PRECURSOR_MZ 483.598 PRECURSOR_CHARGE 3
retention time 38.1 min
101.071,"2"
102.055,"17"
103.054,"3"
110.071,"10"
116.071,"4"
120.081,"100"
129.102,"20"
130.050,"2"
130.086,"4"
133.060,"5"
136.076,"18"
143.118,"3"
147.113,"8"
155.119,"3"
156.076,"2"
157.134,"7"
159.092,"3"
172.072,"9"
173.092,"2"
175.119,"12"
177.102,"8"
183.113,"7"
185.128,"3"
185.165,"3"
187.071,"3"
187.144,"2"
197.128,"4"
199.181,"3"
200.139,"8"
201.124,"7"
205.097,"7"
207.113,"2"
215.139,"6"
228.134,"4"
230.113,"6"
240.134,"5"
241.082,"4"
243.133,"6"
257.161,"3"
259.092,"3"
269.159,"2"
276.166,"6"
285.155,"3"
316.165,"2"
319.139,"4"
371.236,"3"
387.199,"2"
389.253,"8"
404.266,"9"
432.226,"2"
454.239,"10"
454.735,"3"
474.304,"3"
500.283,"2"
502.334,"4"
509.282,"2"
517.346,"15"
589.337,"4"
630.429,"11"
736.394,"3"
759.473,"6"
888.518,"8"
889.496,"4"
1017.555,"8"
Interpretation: FGNIEEEIITRK 0.99
Modified residues: none
Stretches of unproven order: F1-G2, T10-R11
Peaks accounted for: 102.055 = Imm-E, 120.081 = Imm-F, 129.102 = y1-H2O, 130.086 = y1-NH3, 147.113 = y1, 172.072 = int GN, 177.102 = a2, 187.144 = int IT-CO, 197.128 = int IT-H2O, 200.139 = int NI-CO, 205.097 = b2, 215.139 = int IT, 228.134 = int NI, 241.082 = int EE-H2O, 243.133 = int IE, 259.092 = int EE, 285.155 = int GNI, 319.139 = b3, 371.236 = y6-H2O^2+, 404.266 = y3, 432.226 = b4, 500.283 = y8-H2O^2+, 509.282 = y8^2+, 517.346 = y4, 630.429 = y5, 759.473 = y6, 888.518 = y7, 1017.555 = y8

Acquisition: Proteolysis was carried out with trypsin. Acquired on Q Exactive Plus with HCD.